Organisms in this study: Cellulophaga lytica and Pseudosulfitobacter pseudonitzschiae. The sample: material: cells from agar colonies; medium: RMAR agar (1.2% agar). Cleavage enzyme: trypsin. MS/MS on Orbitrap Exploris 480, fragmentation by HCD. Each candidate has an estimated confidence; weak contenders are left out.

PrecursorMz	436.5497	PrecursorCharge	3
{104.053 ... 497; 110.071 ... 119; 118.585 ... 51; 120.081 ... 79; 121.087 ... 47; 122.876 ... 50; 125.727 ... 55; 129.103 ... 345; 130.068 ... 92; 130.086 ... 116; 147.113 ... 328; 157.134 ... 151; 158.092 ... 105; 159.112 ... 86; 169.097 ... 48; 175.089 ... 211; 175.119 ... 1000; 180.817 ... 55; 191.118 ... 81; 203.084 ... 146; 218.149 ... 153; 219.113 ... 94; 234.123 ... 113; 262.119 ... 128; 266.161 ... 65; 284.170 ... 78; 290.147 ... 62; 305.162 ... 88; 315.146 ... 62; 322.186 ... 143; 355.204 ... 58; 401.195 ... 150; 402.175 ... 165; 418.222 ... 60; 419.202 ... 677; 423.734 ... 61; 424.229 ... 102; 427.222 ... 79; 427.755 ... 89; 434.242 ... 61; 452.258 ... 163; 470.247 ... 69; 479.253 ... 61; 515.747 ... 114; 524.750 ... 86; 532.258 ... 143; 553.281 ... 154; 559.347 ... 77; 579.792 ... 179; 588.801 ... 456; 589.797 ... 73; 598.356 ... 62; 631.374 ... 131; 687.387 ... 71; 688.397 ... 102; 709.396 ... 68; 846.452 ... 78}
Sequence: MAMQHEKPAHK
Estimated confidence: 0.99
Modifications: none
Monoisotopic mass: 1306.6274 Da
Precursor mass error: -0.1 ppm
Explained intensity: 39%
Cleavages seen: 8 of 10
Protein: Sulphatase-modifying factor protein (Celly_2495, F0RI31)
Residues: 85-95
Organism: Cellulophaga lytica
Order not shown by the fragments: M3-Q4, E6-K7
Peak annotations: 104.05 -> imm M, 110.07 -> imm H, 129.10 -> y1-H2O, 130.09 -> y1-NH3, 147.11 -> y1, 175.09 -> a2, 203.08 -> b2, 266.16 -> y2-H2O, 284.17 -> y2, 355.20 -> y3, 423.73 -> y7 2+, 452.26 -> y4, 479.25 -> y8-NH3 2+, 553.28 -> y9 2+, 579.79 -> y10-H2O 2+, 588.80 -> y10 2+, 709.40 -> y6, 846.45 -> y7